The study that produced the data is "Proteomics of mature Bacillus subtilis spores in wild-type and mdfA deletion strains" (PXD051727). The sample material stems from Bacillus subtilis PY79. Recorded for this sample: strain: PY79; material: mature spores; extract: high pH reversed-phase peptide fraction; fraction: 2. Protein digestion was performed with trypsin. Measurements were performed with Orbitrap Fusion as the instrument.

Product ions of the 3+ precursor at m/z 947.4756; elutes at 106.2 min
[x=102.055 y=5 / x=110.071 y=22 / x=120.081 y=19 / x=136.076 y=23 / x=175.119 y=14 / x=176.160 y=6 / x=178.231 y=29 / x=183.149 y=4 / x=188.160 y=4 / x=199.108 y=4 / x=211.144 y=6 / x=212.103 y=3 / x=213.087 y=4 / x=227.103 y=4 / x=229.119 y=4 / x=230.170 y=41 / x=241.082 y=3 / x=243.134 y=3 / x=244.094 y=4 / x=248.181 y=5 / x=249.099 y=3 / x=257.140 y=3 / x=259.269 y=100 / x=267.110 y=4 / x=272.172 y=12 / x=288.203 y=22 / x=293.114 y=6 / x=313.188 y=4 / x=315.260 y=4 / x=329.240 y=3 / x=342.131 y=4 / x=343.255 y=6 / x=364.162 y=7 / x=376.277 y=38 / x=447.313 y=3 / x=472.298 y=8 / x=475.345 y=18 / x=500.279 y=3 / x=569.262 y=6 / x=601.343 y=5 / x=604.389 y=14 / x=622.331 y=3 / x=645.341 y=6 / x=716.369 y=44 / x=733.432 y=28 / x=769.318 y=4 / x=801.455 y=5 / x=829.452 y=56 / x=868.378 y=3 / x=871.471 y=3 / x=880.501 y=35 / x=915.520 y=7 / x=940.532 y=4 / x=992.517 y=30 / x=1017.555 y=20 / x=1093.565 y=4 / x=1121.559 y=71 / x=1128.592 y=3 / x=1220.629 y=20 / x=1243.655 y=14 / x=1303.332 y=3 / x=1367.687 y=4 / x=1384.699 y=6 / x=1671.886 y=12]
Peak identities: 102.06 (imm E); 110.07 (imm H); 120.08 (imm F); 136.08 (imm Y); 199.11 (int EP-CO); 227.10 (int EP); 229.12 (int DL); 230.17 (whole tag); 249.10 (int EH-H2O); 267.11 (int EH); 293.11 (int YE); 315.26 (a(1)+); 343.26 (b(1)+); 364.16 (int PEH); 376.28 (y(1)+); 472.30 (b(2)+); 475.35 (y(2)+); 500.28 (y(6)-H2O++); 601.34 (b(3)+); 604.39 (y(3)+); 622.33 (y(8)++); 716.37 (b(4)+); 733.43 (y(4)+); 769.32 (int PEHFEE); 801.46 (a(5)+); 829.45 (b(5)+); 880.50 (y(5)+); 992.52 (b(6)+); 1017.56 (y(6)+); 1093.57 (a(7)+); 1121.56 (b(7)+); 1128.59 (y(7)-H2O+); 1220.63 (b(8)+); 1243.66 (y(8)+); 1367.69 (b(9)+)
Rank 1: (tmt)-IEEDLYEVFTEPEHFEEVK(tmt)
P(correct): 90%
Modified residues: a TMT 6/10/11-plex tag on the N-terminus and a TMT 6/10/11-plex tag on K19 | Error: -5.6 ppm | Intensity explained: 67% | Bonds covered: 16 of 18 | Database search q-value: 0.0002 | From protein: Probable transcriptional regulatory protein YrbC (yrbC, P94447) | Protein's organism: Bacillus subtilis | Order not fixed by the main ion series: T10-E11, P12-E13